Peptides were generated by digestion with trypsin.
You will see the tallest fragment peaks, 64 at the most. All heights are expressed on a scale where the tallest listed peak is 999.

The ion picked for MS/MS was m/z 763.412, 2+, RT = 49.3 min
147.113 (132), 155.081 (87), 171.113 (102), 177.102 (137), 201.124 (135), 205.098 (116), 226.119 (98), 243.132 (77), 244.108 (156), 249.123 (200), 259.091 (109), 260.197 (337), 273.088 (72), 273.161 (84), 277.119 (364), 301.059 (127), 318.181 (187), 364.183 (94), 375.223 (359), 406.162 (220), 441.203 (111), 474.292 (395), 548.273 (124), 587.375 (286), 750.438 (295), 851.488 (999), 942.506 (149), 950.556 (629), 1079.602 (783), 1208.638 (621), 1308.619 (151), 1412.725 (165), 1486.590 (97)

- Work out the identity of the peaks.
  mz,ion
147.11,y1
171.11,b2
177.10,GF-CO internal
201.12,VT internal
205.10,GF internal
249.12,FE-CO internal
259.09,EE internal
260.20,y2
277.12,FE internal
318.18,b3
364.18,VTY internal
375.22,y3
406.16,FEE internal
474.29,y4
587.38,y5
750.44,y6
851.49,y7
950.56,y8
1079.60,y9
1208.64,y10
1412.73,y12

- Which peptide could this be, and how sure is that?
    LGFEEVTYIVDLK	99%

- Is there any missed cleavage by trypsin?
  None present.